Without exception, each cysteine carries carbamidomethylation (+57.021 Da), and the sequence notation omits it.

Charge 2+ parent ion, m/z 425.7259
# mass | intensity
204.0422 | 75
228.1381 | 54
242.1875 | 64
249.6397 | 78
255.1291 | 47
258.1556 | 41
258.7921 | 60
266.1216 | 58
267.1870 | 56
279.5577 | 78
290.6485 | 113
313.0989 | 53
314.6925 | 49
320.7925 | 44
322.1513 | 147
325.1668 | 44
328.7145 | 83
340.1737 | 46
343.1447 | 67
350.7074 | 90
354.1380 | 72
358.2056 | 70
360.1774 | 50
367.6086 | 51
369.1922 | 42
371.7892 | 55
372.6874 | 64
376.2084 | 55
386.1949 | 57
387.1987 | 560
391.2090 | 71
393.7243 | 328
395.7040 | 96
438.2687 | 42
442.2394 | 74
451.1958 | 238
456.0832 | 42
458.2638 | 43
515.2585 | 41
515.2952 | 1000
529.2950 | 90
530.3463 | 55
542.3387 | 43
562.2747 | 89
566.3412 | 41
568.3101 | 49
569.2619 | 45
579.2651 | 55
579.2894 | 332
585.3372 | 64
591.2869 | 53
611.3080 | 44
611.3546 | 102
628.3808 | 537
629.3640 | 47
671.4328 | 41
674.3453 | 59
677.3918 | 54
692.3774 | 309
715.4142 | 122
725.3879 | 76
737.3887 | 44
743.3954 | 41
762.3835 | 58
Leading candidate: ASLKEM(ox)R, 99%
Modifications: oxidation on M6
Monoisotopic mass: 849.4378 Da
Matched intensity: 45%
Stretches of unproven order: A1-S2, M6-R7
Fragment matches: y2-CH4SO 258.1556 | y2 322.1513 | y3-CH4SO 387.1987 | precursor-CH4SO++ 393.7243 | y3 451.1958 | y4-CH4SO 515.2952 | b5 529.2950 | y4 579.2894 | y5 692.3774 | y6-NH3 762.3835

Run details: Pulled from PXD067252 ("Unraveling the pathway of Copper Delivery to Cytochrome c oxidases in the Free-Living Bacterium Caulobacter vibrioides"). The sample is from Caulobacter vibrioides NA1000. Experimental condition: strain: NA1000; material: whole cells. Digestion protease: trypsin. For these measurements the instrument was timsTOF Pro.